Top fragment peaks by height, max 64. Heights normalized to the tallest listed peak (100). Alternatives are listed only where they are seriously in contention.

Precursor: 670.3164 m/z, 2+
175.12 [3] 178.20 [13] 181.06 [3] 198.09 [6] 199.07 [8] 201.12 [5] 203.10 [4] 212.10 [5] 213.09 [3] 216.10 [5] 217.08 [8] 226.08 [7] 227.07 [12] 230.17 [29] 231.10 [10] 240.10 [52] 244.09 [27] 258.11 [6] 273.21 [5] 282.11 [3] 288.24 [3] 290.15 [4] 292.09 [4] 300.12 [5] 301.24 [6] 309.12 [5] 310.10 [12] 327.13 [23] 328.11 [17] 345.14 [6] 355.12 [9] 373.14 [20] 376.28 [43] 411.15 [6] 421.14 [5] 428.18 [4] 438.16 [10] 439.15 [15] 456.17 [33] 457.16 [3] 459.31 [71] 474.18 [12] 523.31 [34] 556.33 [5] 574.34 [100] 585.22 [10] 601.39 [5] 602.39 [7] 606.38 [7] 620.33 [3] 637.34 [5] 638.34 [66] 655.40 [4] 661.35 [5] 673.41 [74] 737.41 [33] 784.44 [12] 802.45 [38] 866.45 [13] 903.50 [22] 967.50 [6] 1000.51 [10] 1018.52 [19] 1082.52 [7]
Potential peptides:
1) (ac)-SQDTEVDM(ox)K(tmt) | very high, 99%
PTMs: acetylation on the N-terminus, oxidation on M8 and a TMT 6/10/11-plex tag on K9 | Chemical formula: C51[13C]4H91N12[15N]O23S | Calculated mass: 1338.6176 Da | Share of listed intensity explained: 70% | Protein match: Amino acid transporter heavy chain SLC3A2 (Slc3a2, P10852) | Location: 2-10 | Species: Mus musculus | Observed mass: 1338.618 Da | Residues the ladder does not order: S1-Q2
Fragment ions: 230.17 -> whole tag | 240.10 -> b2-H2O | 258.11 -> b2 | 345.14 -> a3 | 355.12 -> b3-H2O | 373.14 -> b3 | 376.28 -> y1 | 456.17 -> b4-H2O | 457.16 -> b4-NH3 | 459.31 -> y2-CH4SO | 474.18 -> b4 | 523.31 -> y2 | 574.34 -> y3-CH4SO | 585.22 -> b5-H2O | 620.33 -> y3-H2O | 638.34 -> y3 | 673.41 -> y4-CH4SO | 737.41 -> y4 | 802.45 -> y5-CH4SO | 866.45 -> y5 | 903.50 -> y6-CH4SO | 967.50 -> y6 | 1018.52 -> y7-CH4SO | 1082.52 -> y7

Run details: Sample: Mus musculus. Recorded for this sample: run type: fraction series; material: liver; genotype: Hlcs floxed; time: 24 h fasted; tmt mix: eGFP-injected control and iCre-injected Hlcs liver knockout; fraction: 10. Protease: trypsin. Run on Orbitrap Fusion Lumos, fragmented with HCD.